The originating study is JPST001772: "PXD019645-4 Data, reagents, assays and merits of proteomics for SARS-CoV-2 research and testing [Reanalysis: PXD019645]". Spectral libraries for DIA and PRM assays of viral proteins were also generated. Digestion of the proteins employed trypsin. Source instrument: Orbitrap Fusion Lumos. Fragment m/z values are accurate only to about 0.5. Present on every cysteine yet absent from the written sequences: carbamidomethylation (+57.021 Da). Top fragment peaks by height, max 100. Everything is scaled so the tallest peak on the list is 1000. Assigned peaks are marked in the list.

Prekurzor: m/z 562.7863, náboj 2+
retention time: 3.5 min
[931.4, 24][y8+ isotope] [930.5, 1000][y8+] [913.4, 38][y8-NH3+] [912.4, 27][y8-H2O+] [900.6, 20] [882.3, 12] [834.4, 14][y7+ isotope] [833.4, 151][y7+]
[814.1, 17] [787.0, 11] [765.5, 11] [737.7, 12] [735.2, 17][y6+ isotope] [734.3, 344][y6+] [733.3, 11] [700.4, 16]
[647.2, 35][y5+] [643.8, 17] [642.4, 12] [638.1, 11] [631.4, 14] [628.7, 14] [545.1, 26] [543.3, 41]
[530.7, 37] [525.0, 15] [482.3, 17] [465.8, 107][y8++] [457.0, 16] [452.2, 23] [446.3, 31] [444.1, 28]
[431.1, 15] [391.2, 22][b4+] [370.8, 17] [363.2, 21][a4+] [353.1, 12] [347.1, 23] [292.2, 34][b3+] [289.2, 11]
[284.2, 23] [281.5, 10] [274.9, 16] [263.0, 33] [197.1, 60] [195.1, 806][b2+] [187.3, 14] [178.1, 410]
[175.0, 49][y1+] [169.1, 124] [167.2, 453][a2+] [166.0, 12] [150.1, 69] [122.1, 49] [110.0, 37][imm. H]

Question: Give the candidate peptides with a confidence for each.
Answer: GHPVSCVVNR (confidence 99%)

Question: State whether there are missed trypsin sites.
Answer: None were missed.

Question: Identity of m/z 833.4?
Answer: mz=833.4; ion=y7+; description=the last 7 residues (VSCVVNR), charge 1+

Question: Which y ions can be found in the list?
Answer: y1, y5, y6, y7 and y8.

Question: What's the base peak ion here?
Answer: The peak at m/z 930.5 is assigned to y8+, which represents the last 8 residues (PVSCVVNR), charge 1+.